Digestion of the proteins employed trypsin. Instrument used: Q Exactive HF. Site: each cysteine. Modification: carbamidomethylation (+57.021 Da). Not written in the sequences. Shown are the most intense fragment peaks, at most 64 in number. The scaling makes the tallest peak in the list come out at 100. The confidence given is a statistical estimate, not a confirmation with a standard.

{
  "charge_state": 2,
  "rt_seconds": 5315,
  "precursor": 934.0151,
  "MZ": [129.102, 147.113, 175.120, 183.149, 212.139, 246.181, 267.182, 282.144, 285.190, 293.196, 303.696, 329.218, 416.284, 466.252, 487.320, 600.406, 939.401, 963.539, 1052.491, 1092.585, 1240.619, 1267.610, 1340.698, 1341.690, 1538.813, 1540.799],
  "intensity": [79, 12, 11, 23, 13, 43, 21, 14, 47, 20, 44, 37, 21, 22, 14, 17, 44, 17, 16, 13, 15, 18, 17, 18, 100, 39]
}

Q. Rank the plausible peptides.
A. KTVPTTFEFTDIAGIVK (prob. 0.99)

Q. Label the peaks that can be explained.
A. y1-H2O at 129.102, y1 at 147.113, b2-H2O at 212.139, y2 at 246.181, b3 at 329.218, y4 at 416.284, y5 at 487.320, y6 at 600.406, y9 at 963.539, y10 at 1092.585, b11 at 1267.610, y12 at 1340.698, y12 M+1 at 1341.690, y14 at 1538.813

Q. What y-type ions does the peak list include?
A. y1, y2, y4, y5, y6, y9, y10, y12 and y14.